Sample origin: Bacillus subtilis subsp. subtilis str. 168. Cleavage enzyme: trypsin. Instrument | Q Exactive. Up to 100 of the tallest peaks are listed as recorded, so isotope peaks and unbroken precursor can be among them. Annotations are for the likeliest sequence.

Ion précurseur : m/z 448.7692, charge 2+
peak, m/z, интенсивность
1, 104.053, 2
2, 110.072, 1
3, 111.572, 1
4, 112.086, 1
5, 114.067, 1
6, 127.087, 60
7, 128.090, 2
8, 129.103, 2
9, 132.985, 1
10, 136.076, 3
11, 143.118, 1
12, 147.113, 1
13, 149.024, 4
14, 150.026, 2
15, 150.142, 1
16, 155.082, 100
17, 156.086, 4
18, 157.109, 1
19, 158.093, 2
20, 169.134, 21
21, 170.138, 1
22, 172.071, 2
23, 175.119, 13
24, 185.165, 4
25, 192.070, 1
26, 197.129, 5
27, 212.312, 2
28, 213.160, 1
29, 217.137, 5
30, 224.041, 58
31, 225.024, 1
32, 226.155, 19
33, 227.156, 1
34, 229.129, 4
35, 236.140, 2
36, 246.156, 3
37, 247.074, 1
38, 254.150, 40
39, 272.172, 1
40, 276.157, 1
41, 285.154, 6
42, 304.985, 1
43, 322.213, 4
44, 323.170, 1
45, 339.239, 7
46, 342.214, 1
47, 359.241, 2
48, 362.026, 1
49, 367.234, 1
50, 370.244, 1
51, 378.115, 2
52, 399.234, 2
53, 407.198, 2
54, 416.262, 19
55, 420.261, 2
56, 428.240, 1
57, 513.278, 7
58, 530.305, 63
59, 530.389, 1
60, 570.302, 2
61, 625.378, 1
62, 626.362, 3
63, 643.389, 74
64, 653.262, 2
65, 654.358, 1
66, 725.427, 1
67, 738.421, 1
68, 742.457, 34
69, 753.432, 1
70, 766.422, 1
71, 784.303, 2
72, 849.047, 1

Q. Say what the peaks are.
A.
112.086,R-NH3 immonium
127.087,a(2)
128.090,a(2) 13C
155.082,b(2)
156.086,b(2) 13C
157.109,y(1)-H2O
158.093,y(1)-NH3
169.134,int. PV-CO
170.138,int. PV-CO 13C
172.071,int. NG
175.119,y(1)
185.165,int. VI-CO
197.129,int. PV
213.160,int. VI
226.155,a(3)
229.129,y(2)-NH3
236.140,b(3)-H2O
246.156,y(2)
254.150,b(3)
285.154,int. ING
339.239,a(4)
342.214,y(3)-NH3
359.241,y(3)
367.234,b(4)
399.234,y(4)-NH3
416.262,y(4)
420.261,y(8)(2+)
513.278,y(5)-NH3
530.305,y(5)
626.362,y(6)-NH3
643.389,y(6)
725.427,y(7)-NH3
742.457,y(7)

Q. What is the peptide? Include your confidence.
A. GPVINGLAR
How sure: 99%

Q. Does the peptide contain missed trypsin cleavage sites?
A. Zero.